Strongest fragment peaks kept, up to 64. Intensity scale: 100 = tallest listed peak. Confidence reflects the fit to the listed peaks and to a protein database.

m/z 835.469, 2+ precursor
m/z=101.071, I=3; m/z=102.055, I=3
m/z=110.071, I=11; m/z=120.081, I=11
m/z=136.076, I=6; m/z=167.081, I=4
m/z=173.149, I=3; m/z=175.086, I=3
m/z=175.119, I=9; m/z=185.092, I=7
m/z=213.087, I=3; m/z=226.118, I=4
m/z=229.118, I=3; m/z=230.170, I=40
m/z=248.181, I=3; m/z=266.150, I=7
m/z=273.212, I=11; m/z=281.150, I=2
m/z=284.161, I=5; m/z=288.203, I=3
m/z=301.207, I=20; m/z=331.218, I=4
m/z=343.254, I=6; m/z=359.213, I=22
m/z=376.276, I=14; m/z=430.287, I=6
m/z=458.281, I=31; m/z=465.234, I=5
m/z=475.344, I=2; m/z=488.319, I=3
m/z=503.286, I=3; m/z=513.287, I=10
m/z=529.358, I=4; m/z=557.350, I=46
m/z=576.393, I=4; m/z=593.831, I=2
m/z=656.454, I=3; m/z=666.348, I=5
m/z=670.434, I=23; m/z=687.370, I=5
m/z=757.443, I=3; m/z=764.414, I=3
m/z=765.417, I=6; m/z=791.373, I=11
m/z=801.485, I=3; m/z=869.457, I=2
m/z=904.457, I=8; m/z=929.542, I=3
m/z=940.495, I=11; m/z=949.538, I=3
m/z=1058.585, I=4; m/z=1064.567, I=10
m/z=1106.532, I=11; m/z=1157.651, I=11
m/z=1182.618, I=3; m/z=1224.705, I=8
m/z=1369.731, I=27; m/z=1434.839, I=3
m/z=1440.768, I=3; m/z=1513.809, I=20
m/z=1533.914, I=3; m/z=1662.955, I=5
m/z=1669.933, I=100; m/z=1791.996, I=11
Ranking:
#1 (+229.16)-APDVEQAIEVLTR | 0.98
Theoretical neutral mass: 1668.9249 Da
Explained intensity: 42%
Cleavages seen: 8 of 12
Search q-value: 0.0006
Protein: Homeobox protein cut-like 1 (CUX1, P39880)
Measured neutral mass: 1668.923 Da
Annotation:
m/z=101.071, I=3 Imm-Q; m/z=102.055, I=3 Imm-E
m/z=110.071, I=11 ?; m/z=120.081, I=11 ?
m/z=136.076, I=6 ?; m/z=167.081, I=4 ?
m/z=173.149, I=3 ?; m/z=175.086, I=3 ?
m/z=175.119, I=9 y1; m/z=185.092, I=7 ?
m/z=213.087, I=3 ?; m/z=226.118, I=4 ?
m/z=229.118, I=3 ?; m/z=230.170, I=40 intact tag
m/z=248.181, I=3 ?; m/z=266.150, I=7 ?
m/z=273.212, I=11 a1; m/z=281.150, I=2 ?
m/z=284.161, I=5 ?; m/z=288.203, I=3 ?
m/z=301.207, I=20 b1; m/z=331.218, I=4 ?
m/z=343.254, I=6 ?; m/z=359.213, I=22 ?
m/z=376.276, I=14 ?; m/z=430.287, I=6 ?
m/z=458.281, I=31 ?; m/z=465.234, I=5 ?
m/z=475.344, I=2 ?; m/z=488.319, I=3 y4
m/z=503.286, I=3 ?; m/z=513.287, I=10 b3
m/z=529.358, I=4 ?; m/z=557.350, I=46 ?
m/z=576.393, I=4 ?; m/z=593.831, I=2 ?
m/z=656.454, I=3 ?; m/z=666.348, I=5 ?
m/z=670.434, I=23 ?; m/z=687.370, I=5 ?
m/z=757.443, I=3 ?; m/z=764.414, I=3 ?
m/z=765.417, I=6 ?; m/z=791.373, I=11 ?
m/z=801.485, I=3 y7; m/z=869.457, I=2 b6
m/z=904.457, I=8 ?; m/z=929.542, I=3 y8
m/z=940.495, I=11 b7; m/z=949.538, I=3 ?
m/z=1058.585, I=4 y9; m/z=1064.567, I=10 ?
m/z=1106.532, I=11 ?; m/z=1157.651, I=11 y10
m/z=1182.618, I=3 b9; m/z=1224.705, I=8 ?
m/z=1369.731, I=27 y12; m/z=1434.839, I=3 ?
m/z=1440.768, I=3 ?; m/z=1513.809, I=20 ?
m/z=1533.914, I=3 ?; m/z=1662.955, I=5 ?
m/z=1669.933, I=100 prec; m/z=1791.996, I=11 ?

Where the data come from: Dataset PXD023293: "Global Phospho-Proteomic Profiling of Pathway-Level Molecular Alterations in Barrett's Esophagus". Organism: Homo sapiens. The proteins underwent trypsin digestion. Acquisition was done on Q Exactive HF-X. Note that fragments of known charge are reported as if singly charged.